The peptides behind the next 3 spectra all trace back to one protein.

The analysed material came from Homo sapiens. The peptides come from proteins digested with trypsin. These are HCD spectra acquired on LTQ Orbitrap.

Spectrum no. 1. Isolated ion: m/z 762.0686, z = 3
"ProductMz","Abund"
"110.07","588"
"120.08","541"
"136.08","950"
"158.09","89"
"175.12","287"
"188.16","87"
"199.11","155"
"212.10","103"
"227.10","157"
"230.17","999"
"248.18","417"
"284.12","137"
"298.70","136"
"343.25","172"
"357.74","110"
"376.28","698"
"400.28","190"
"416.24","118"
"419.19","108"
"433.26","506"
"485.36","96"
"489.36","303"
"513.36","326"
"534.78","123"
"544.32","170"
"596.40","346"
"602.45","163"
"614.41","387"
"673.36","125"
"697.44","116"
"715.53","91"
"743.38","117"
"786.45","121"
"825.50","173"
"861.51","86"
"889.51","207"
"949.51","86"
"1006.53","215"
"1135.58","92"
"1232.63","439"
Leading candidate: [TMT6plex]-LGLTM[Oxidation]QYPEGYLEALANR (prob. 0.99)
Fragment matches: 175.12 y1; 544.32 y5; 673.36 y6; 786.45 y7; 949.51 y8; 1006.53 y9; 1135.58 y10; 1232.63 y11; 343.25 b1; 400.28 b2; 513.36 b3; 614.41 b4; 889.51 b6; 158.09 y1-NH3; 596.40 b4-H2O; 697.44 b5-CH4SO; 825.50 b6-CH4SO; 485.36 a3; 861.51 a6; 199.11 int PE-CO; 227.10 int PE; 284.12 int PEG; 136.08 immonium Y; 230.17 cleaved tag

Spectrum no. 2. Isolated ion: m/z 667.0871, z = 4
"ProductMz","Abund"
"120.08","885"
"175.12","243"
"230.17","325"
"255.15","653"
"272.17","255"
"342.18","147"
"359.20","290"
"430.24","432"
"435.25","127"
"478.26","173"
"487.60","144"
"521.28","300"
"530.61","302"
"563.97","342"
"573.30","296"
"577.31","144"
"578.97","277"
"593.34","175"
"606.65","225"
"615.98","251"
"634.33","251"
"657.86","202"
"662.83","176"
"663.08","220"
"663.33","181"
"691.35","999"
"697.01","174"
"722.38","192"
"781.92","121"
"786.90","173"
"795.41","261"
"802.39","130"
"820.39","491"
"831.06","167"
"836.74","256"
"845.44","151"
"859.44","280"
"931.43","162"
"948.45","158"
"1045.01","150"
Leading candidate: [TMT6plex]-ENSK[TMT6plex]REEEEQQEGGFASPR (prob. 0.99)
Fragment matches: 175.12 y1; 272.17 y2; 359.20 y3; 430.24 y4; 577.31 y5; 634.33 y6; 691.35 y7; 820.39 y8; 948.45 y9; 487.60 b8^3; 795.41 b9^2; 530.61 b9^3; 859.44 b10^2; 573.30 b10^3; 615.98 b11^3; 1045.01 b14^2; 697.01 b14^3; 255.15 y2-NH3; 342.18 y3-NH3; 802.39 y8-H2O; 931.43 y9-NH3; 593.34 b6-NH3^2; 657.86 b7-NH3^2; 722.38 b8-NH3^2; 786.90 b9-NH3^2; 662.83 parent-NH3^4; 120.08 immonium F; 230.17 cleaved tag; 663.08 parent-NH3^4 13C; 663.33 parent-NH3^4 13C2

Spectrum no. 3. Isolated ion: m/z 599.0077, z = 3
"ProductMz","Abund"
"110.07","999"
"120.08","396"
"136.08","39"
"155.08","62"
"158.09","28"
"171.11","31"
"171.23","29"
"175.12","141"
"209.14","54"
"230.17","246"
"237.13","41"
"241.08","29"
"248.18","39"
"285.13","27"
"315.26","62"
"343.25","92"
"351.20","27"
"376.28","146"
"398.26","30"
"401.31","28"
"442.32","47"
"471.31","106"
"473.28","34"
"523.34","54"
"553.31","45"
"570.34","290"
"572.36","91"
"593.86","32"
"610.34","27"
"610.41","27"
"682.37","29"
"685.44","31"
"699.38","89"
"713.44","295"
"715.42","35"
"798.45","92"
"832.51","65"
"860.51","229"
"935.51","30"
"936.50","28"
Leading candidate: [TMT6plex]-IQELFHVEPGLQR (prob. 0.99)
Fragment matches: 175.12 y1; 473.28 y4; 570.34 y5; 699.38 y6; 798.45 y7; 935.51 y8; 343.25 b1; 471.31 b2; 713.44 b4; 860.51 b5; 158.09 y1-NH3; 553.31 y5-NH3; 315.26 a1; 572.36 a3; 685.44 a4; 832.51 a5; 155.08 int PG; 171.11 int GL; 209.14 int HV-CO; 237.13 int HV; 285.13 int FH; 110.07 immonium H; 120.08 immonium F; 230.17 cleaved tag

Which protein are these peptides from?
E3 ubiquitin-protein ligase UHRF1 (UHRF1, Q96T88).

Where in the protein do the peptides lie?
IQELFHVEPGLQR (32-44), LGLTMQYPEGYLEALANR (601-618), ENSKREEEEQQEGGFASPR (623-641).

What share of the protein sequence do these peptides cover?
covered=50; length=793 residues; coverage=6%